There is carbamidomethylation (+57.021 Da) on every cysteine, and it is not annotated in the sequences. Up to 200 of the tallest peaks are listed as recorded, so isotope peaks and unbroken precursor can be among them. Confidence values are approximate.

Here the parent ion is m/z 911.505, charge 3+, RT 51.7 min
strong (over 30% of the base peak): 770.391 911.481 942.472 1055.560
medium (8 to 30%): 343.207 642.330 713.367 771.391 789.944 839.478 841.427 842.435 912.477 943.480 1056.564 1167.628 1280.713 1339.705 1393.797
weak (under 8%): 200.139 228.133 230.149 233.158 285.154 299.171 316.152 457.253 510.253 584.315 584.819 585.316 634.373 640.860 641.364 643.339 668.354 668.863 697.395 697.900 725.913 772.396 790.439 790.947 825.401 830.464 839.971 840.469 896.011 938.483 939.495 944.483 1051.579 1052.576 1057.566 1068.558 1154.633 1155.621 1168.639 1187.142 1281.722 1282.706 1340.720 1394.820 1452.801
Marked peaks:
mz,ion
343.21,y3+ +PAR
457.25,y4+ +N
585.32,y5+ +Q
642.33,y6+ +G
713.37,y7+ +A
770.39,y8+ +G
841.43,y9+ +A
942.47,y10+ +T
1055.56,y11+ +L
1154.63,y12+ +V
1282.71,y13+ +Q
1339.71,y14+ +G
1452.80,y15+ +L
230.15,b2+ +TK
1068.56,b10+
1167.63,b11+ +V
584.32,b11++
1280.71,b12+ +I
640.86,b12++
1393.80,b13+ +L
697.40,b13++
725.91,b14++ +G
789.94,b15++ +Q
839.48,b16++ +V
896.01,b17++ +L
830.46,b16-H2O++
1187.14,b24-NH3++
200.14,int. QV-CO
228.13,int. QV
285.15,int. GQV
299.17,int. LGQ
316.15,int. SEV
510.25,int. PPSEV
584.82,b11++ isotope
641.36,b12++ isotope
643.34,y6+ isotope
697.90,b13++ isotope
771.39,y8+ isotope
772.40,y8+ 2nd isotope
790.44,b15++ isotope
790.95,b15++ 2nd isotope
842.44,y9+ isotope
943.48,y10+ isotope
944.48,y10+ 2nd isotope
1056.56,y11+ isotope
1057.57,y11+ 2nd isotope
1168.64,b11+ isotope
1281.72,b12+ isotope
1340.72,y14+ isotope
Match: TKLPPSEVSEVILGQVLTAGAGQNPAR - secure, 99%
PTMs: none | Monoisotopic mass: 2731.4868 Da | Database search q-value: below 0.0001 | Protein: Acetyl-CoA acetyltransferase, cytosolic (NEZAVI_LOCUS11407, A0A9P0HIZ0) | Residues: 44-70 | Measured neutral mass: 2731.493 Da

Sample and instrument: The sample analysed here came from Nezara viridula. Sample details: material: salivary glands; sex and stage: mature female; extract: soluble protein extract, trypsin digest. Proteins were cut into peptides with trypsin. The measurements were made on Q Exactive Plus.